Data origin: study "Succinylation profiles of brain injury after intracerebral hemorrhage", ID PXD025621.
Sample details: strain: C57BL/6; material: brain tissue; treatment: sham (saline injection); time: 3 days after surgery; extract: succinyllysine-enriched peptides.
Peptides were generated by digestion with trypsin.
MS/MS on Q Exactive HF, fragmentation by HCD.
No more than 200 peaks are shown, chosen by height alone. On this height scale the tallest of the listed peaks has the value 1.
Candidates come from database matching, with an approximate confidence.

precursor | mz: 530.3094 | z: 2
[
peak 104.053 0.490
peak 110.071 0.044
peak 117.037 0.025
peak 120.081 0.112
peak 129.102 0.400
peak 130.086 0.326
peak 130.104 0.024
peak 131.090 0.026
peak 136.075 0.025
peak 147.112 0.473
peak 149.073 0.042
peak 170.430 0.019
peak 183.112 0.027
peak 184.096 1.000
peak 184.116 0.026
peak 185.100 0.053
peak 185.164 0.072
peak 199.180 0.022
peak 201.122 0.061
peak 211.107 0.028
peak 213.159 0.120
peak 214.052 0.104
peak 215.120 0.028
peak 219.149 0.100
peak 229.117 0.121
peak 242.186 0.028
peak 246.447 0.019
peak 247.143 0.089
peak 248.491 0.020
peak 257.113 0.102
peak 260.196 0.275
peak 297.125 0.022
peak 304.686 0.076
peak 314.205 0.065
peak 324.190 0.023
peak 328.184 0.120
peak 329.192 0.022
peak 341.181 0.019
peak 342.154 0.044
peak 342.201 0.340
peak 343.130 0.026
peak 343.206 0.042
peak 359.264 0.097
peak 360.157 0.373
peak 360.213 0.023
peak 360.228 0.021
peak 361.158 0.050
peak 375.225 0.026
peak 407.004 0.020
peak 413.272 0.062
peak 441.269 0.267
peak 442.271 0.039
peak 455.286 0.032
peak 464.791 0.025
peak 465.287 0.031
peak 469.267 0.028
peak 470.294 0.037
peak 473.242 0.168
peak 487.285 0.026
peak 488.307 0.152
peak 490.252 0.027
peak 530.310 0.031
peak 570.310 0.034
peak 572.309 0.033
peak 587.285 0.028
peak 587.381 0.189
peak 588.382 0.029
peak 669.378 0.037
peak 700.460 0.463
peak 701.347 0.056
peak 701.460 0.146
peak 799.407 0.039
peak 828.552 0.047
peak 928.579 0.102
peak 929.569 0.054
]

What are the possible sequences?
MK[Succinyl]LVEVIK
Assignment confidence: high, 90%

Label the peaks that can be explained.
- 104.05: imm M
- 129.10: y1-H2O
- 130.09: y1-NH3
- 130.10: y1-H2O iso1
- 131.09: y1-NH3 iso1
- 147.11: y1
- 185.16: LV-CO internal
- 201.12: VE-CO internal
- 211.11: VE-H2O internal
- 213.16: LV internal
- 229.12: VE internal
- 242.19: y2-H2O
- 260.20: y2
- 314.21: K[Succinyl]L-CO internal
- 328.18: VEV internal
- 342.20: K[Succinyl]L internal
- 343.13: b2-NH3
- 343.21: K[Succinyl]L internal iso1
- 359.26: y3
- 360.16: b2
- 361.16: b2 iso1
- 441.27: K[Succinyl]LV internal
- 442.27: K[Succinyl]LV internal iso1
- 464.79: y7++
- 470.29: y4-H2O
- 473.24: b3
- 488.31: y4
- 530.31: precursor++
- 570.31: K[Succinyl]LVE internal
- 572.31: b4
- 587.38: y5
- 588.38: y5 iso1
- 700.46: y6
- 701.35: b5
- 701.46: y6 iso1
- 928.58: y7

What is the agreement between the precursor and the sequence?
The m/z should be 530.3096 in theory, so the error is -0.3 ppm.

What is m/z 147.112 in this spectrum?
That peak, m/z 147.112, is y1: the last residue (K), charge 1+.

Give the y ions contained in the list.
y1, y2, y3, y4, y5, y6 and y7.

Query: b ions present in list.
b2, b3, b4 and b5.